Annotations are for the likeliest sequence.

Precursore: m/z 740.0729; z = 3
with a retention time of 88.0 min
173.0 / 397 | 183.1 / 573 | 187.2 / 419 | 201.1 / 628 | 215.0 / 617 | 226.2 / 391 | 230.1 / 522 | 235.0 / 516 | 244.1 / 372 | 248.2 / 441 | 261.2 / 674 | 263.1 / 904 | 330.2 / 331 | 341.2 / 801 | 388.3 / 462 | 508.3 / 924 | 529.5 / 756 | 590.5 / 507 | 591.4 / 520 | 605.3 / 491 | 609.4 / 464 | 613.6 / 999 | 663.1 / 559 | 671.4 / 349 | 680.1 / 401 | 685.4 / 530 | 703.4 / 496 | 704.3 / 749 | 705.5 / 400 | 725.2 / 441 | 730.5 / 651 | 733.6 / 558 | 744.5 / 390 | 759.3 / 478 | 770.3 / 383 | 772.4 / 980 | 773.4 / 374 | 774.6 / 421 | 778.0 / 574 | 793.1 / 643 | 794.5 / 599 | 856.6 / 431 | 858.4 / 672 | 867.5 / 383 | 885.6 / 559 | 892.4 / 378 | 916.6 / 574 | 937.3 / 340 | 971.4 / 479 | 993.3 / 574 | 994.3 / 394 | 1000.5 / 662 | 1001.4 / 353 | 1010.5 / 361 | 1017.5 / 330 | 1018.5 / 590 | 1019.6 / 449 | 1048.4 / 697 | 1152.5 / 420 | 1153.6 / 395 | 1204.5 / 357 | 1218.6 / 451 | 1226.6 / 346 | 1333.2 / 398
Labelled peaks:
mz,ion
613.6,y11^2
772.4,y7
1000.5,y9
201.1,b2
993.3,b9
885.6,y8
685.4,y6
388.3,y3
1218.6,b11
173.0,a2
994.3,b9 13C
892.4,b8
773.4,y7 13C
1001.4,y9 13C
Interpretation: VTIDGKDYTPQDISAIILQK
Estimated probability: 90%
Other possibilities: none
Mods: none
Calculated monoisotopic mass: 2217.1893 Da
Intensity explained: 23%
Bonds covered: 8 of 19
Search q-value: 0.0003
From protein: Chaperone protein DnaK (dnaK, D6GR87)
Protein positions: 79-98

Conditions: This one is from Filifactor alocis. Proteolysis was carried out with trypsin. Setup: Orbitrap Fusion, HCD. MS2 resolution: low (0.5 m/z tolerance).